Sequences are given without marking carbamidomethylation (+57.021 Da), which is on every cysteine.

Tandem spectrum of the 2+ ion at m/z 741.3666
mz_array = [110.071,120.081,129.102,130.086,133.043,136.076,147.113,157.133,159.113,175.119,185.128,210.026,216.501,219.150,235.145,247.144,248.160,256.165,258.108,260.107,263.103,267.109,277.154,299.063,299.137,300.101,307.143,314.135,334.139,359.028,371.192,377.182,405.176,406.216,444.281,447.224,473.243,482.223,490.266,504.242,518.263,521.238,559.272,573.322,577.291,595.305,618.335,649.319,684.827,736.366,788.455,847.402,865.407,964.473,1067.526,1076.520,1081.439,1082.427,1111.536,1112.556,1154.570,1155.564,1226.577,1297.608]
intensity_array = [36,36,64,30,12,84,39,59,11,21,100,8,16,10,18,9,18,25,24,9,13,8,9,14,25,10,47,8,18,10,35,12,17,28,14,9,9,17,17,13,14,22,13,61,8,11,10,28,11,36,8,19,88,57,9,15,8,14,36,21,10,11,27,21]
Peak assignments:
147.113	y_1
307.143	y_2
406.216	y_3
521.238	y_4
736.366	y_6
865.407	y_7
964.473	y_8
1111.536	y_9
1226.577	y_10
1297.608	y_11
684.827	y_12++
185.128	b_2
256.165	b_3
371.192	b_4
518.263	b_5
1076.520	b_10
129.102	y_1-H2O
130.086	y_1-NH3
847.402	y_7-H2O
157.133	a_2
490.266	a_5
219.150	int. FV-CO
247.144	int. FV
258.108	int. AAD
260.107	int. VC
263.103	int. DF
334.139	int. ADF
405.176	int. AADF
120.081	immonium F
133.043	immonium C(cam)
Proposed peptide: LAADFVESKDVCK [0.99]
Elemental formula: C64H104N16O22S; Calculated monoisotopic mass: 1480.7232 Da; Matched intensity: 62%; Cleavages seen: 11 of 12; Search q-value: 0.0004; Species: Homo sapiens; Measured neutral mass: 1480.719 Da; Specificity: one end was not made by the enzyme; Order taken from the database: S8-K9

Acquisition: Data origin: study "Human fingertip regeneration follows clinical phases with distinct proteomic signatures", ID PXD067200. The sample is from Homo sapiens. Sample conditions: material: wound fluid; clinical group: fingertip amputation wound; treatment: silicone finger cap. The digest was prepared with trypsin. Data were collected on Q Exactive HF.